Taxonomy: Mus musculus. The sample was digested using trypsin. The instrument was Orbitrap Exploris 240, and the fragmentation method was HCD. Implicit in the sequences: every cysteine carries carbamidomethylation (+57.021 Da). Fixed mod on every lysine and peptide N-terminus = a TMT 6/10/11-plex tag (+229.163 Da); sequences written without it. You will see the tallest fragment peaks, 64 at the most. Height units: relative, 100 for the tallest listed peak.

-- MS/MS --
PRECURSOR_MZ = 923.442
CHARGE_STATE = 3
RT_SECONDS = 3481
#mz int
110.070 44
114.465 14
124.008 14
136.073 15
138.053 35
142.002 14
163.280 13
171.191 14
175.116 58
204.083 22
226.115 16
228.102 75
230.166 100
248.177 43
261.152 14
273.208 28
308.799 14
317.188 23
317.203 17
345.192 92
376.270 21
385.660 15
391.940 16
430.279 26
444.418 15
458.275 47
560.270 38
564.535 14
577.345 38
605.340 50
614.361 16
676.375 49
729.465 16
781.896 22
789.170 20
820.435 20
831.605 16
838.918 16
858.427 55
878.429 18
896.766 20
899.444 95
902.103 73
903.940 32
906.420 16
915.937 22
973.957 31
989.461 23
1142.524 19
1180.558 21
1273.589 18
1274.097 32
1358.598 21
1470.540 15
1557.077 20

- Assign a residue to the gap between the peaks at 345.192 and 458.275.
  The interval measures 113.083 and matches leucine or isoleucine (L/I), residue mass 113.084.

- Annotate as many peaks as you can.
  m/z 175.12: y1
m/z 230.17: intact tag
m/z 317.19: y3
m/z 345.19: b1
m/z 430.28: a2
m/z 458.28: b2
m/z 560.27: y5
m/z 577.35: a3
m/z 605.34: b3
m/z 676.38: b4
m/z 858.43: y13++
m/z 899.44: y8
m/z 902.10: prec-CH4SO+++
m/z 915.94: y14++
m/z 989.46: b7-CH4SO
m/z 1142.52: y10
m/z 1358.60: y12

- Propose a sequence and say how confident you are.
  DIFAM[+15.9949]DDKSENEPIENEAAR
Reliability: 99%
Alternative assignments: none in contention

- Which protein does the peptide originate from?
  Succinate--CoA ligase [GDP-forming] subunit beta, mitochondrial (Suclg2, Q9Z2I8), residues 273 to 292.

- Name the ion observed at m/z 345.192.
  m/z 345.192 = b1; the first residue (D), charge 1+.